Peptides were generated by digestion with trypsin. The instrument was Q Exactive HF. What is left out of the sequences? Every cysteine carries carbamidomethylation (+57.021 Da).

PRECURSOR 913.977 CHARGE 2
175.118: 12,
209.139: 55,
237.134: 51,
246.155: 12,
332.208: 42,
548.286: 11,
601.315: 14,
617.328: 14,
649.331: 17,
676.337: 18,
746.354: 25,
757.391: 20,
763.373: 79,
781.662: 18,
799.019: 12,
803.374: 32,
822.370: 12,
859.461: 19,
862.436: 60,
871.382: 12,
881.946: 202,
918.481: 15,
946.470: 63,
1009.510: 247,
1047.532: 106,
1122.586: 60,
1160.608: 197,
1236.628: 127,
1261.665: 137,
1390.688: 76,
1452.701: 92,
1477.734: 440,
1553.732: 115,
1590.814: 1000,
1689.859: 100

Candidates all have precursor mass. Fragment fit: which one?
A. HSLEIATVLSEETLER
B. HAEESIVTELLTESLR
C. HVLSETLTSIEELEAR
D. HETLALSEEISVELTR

C, that is, HVLSETLTSIEELEAR.

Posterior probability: 0.99
Peak identities:
175.118	y(1) +R
246.155	y(2) +A
617.328	y(5) +ELE
746.354	y(6) +E
859.461	y(7) +I
946.470	y(8) +S
1047.532	y(9) +T
1160.608	y(10) +L
1261.665	y(11) +T
1390.688	y(12) +E
1477.734	y(13) +S
1590.814	y(14) +L
1689.859	y(15) +V
237.134	b(2) +HV
332.208	b(3)-18
548.286	b(5)-18
649.331	b(6)-18
209.139	a(2)